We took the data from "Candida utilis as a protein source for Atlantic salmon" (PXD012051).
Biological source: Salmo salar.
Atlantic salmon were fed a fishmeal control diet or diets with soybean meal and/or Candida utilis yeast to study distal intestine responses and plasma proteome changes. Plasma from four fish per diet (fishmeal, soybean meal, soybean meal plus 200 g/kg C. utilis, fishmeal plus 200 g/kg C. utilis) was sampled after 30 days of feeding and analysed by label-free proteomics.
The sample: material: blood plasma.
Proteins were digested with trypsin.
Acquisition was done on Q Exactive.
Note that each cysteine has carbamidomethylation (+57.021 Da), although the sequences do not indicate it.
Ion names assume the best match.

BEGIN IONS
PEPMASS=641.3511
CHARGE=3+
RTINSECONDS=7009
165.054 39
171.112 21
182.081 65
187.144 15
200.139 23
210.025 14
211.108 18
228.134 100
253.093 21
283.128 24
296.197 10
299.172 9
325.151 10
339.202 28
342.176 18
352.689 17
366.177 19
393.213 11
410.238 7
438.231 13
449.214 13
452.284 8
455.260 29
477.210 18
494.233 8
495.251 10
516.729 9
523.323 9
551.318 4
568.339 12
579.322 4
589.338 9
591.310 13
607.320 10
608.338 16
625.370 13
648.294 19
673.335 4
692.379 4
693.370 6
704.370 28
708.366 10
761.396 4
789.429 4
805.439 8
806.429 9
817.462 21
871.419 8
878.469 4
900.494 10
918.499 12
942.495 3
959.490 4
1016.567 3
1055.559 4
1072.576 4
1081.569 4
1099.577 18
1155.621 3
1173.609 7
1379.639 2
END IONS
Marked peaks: {"182.081": "y1", "283.128": "y2", "648.294": "y5", "1099.577": "y9", "228.134": "b2", "455.260": "b4", "568.339": "b5", "625.370": "b6", "871.419": "y7-H2O", "1081.569": "y9-H2O", "211.108": "b2-NH3", "438.231": "b4-NH3", "551.318": "b5-NH3", "608.338": "b6-NH3", "806.429": "b8-NH3", "1016.567": "b10-NH3", "200.139": "a2", "171.112": "internal LG", "253.093": "internal HD", "339.202": "internal PIQ", "342.176": "internal NLN", "366.177": "internal IHD", "452.284": "internal PIQI", "494.233": "internal QIHD", "704.370": "internal PIQIHD"}
Candidate peptides: {"INLNLGPTPIQIHDLTY": "very high"}
Elemental formula: C88H140N22O26; Calculated mass: 1921.0309 Da; Error: +0.3 ppm; Intensity explained: 61%; Cleavages seen: 8 of 16; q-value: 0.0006; Measured neutral mass: 1921.031 Da; Peptide ends: one end was not made by the enzyme